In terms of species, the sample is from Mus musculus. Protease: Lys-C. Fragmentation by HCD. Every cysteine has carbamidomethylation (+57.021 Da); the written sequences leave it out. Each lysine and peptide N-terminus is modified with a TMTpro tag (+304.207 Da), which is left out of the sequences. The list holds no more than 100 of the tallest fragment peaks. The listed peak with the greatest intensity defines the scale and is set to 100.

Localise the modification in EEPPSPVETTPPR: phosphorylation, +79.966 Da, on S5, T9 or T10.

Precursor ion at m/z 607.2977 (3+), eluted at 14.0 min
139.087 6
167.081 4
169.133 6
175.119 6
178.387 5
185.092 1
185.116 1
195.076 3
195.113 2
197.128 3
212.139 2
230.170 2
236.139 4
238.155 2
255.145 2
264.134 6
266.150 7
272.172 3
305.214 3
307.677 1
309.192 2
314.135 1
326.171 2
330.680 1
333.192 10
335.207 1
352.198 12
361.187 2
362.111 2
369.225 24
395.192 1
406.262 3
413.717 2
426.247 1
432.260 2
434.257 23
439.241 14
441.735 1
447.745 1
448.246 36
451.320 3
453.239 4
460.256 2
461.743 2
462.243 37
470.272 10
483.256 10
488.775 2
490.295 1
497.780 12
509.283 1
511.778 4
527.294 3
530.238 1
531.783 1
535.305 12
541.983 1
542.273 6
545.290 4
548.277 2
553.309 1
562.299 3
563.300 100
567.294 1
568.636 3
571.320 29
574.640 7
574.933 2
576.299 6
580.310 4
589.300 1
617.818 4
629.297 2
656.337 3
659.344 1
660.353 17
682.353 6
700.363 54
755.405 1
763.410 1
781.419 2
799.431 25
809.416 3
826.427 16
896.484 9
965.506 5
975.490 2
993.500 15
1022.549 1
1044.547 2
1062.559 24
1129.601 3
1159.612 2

Putting the modification on S5 matches y5 at 571.320, y6 at 700.363 and y7 at 799.431; putting it on T9 does not. The ion evidence from y5 at 571.320, y6 at 700.363 and y7 at 799.431 matches a modified S5 and not a modification on T10. The modification is located at S5, i.e. EEPPS[+79.9663]PVETTPPR.

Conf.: firm, 99%
Ion assignments:
- 169.133: PV-28 internal
- 175.119: y1
- 185.116: y3^2
- 195.113: PP internal
- 197.128: PV internal
- 255.145: y2-17
- 272.172: y2
- 305.214: cleaved tag
- 326.171: PVE internal
- 352.198: y3-17
- 362.111: PPS[+79.9663] internal
- 369.225: y3
- 406.262: a1
- 434.257: b1
- 470.272: y4
- 483.256: y9-98^2
- 531.783: y10-98^2
- 535.305: a2
- 545.290: b2-18
- 553.309: y5-18
- 563.300: b2
- 571.320: y5
- 574.640: precursor-98^3
- 580.310: y11-98^2
- 629.297: y11^2
- 660.353: b3
- 682.353: y6-18
- 700.363: y6
- 781.419: y7-18
- 799.431: y7
- 826.427: b5-98
- 896.484: y8
- 965.506: y9-98
- 1022.549: b7-98
- 1062.559: y10-98
- 1159.612: y11-98